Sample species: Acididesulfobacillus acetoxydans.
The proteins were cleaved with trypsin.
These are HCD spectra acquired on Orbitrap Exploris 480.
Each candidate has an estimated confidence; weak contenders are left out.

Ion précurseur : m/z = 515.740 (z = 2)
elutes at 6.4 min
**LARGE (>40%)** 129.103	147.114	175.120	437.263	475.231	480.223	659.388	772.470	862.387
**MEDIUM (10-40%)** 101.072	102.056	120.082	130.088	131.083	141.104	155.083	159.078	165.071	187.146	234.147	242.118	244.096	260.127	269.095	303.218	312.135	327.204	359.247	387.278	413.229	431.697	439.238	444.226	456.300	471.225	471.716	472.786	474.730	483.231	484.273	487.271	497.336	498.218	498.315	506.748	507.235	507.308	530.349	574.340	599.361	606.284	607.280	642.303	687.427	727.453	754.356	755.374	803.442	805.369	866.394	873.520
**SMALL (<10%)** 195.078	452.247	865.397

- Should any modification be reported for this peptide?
  No reportable modification.

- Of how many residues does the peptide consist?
  9 residues.

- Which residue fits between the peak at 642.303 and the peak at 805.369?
  The observed gap, 163.066, agrees with the residue mass of tyrosine (Y), 163.063.

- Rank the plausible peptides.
  #1 APGYNDHTR [secure]

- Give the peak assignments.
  {"175.120": "y1", "480.223": "y8^2+", "862.387": "y7", "507.235": "p-NH3^2+", "141.104": "a2", "642.303": "y5", "413.229": "y3", "471.716": "y8-NH3^2+", "805.369": "y6", "431.697": "y7^2+"}

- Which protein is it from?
  Catalase (DEACI_1296, A0A8S0VWA6), residues 245 to 253.

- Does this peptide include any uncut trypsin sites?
  No site was missed.